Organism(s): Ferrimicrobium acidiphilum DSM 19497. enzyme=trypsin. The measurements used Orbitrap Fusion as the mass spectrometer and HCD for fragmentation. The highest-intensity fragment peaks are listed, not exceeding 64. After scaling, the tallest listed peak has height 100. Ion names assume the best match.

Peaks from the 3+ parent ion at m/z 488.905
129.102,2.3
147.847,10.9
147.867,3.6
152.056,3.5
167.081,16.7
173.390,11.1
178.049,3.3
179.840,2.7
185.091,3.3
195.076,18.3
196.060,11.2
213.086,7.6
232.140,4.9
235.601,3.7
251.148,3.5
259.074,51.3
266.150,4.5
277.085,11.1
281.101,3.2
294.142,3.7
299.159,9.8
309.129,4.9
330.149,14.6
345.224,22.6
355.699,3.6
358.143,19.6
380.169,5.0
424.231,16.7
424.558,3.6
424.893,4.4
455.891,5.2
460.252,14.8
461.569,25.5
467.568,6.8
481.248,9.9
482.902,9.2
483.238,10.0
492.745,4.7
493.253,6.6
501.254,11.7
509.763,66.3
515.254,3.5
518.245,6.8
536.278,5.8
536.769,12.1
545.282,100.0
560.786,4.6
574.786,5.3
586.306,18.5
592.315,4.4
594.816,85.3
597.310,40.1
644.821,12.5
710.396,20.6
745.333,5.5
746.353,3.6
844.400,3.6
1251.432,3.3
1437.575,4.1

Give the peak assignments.
232.140 = y2, 345.224 = y3, 460.252 = y4, 597.310 = y5, 299.159 = y5++, 710.396 = y6, 355.699 = y6++, 424.231 = y7++, 481.248 = y8++, 509.763 = y9++, 545.282 = y10++, 594.816 = y11++, 277.085 = b2, 501.254 = y9-NH3++, 536.278 = y10-H2O++, 536.769 = y10-NH3++, 586.306 = y11-NH3++, 213.086 = b2-CH4SO, 259.074 = b2-H2O, 358.143 = b3-H2O, 482.902 = parent-H2O+++, 251.148 = HL internal, 309.129 = GNH internal, 380.169 = AGNH internal, 483.238 = parent-H2O+++ isotope

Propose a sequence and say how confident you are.
EM[+15.9949]VAGNHLHDIGR [confident]

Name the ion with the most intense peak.
The peak at m/z 545.282 belongs to y10++, i.e. the last 10 residues (AGNHLHDIGR), charge 2+.

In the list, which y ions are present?
y2, y3, y4, y5, y6, y7, y8, y9, y10 and y11.

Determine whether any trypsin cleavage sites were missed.
No.

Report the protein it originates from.
Methionine aminopeptidase (map, A0A0D8FXP9), residues 135 to 147.